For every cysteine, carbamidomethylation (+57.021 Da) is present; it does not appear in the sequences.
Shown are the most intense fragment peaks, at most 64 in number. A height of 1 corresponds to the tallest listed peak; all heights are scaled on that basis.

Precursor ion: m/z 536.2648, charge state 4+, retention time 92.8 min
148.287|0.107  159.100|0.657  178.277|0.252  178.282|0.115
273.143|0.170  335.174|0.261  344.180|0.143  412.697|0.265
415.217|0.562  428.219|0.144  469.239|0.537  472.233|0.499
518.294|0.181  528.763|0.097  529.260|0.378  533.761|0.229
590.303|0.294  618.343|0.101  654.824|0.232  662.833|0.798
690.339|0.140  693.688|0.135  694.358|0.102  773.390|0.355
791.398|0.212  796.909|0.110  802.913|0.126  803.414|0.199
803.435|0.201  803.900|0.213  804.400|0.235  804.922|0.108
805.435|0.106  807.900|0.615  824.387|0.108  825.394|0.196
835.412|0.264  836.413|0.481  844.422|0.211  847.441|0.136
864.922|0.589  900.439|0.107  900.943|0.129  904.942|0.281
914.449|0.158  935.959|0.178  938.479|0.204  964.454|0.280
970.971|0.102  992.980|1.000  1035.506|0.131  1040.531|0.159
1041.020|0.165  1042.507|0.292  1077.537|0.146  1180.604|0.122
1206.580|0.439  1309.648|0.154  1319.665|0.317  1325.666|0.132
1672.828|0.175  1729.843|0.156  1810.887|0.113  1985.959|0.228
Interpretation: GLM(ox)HLYSELELSAHNAANR - confident
PTMs: oxidation on M3
Precursor error: -1.1 ppm
Share of listed intensity explained: 63%
Species: Mus musculus
Order not fixed by the main ion series: L2-M3, L5-S7, S12-H14
Explained peaks: 159.100 z1; 273.143 z2; 344.180 z3; 415.217 z4; 529.260 z5; 824.387 z8; 412.697 z8^2; 469.239 z9^2; 533.761 z10^2; 590.303 z11^2; 654.824 z12^2; 836.413 z15^2; 904.942 z16^2; 690.339 z18^3; 335.174 c3; 472.233 c4; 835.412 c7; 964.454 c8; 1077.537 c9; 1206.580 c10; 1319.665 c11; 807.900 c14^2; 864.922 c15^2; 900.439 c16^2; 935.959 c17^2; 992.980 c18^2; 825.394 z8+H; 938.479 z9+H; 1180.604 z11+H; 1309.648 z12+H; 1672.828 z15+H; 900.943 c16^2 13C

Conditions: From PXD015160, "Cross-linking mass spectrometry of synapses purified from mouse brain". Material from Mus musculus was analysed. Sample conditions: material: hippocampal synaptosomes; treatment: DSSO cross-linking. Peptides were produced with trypsin as the protease. Fragment spectra were generated by ETD and measured on LTQ Orbitrap.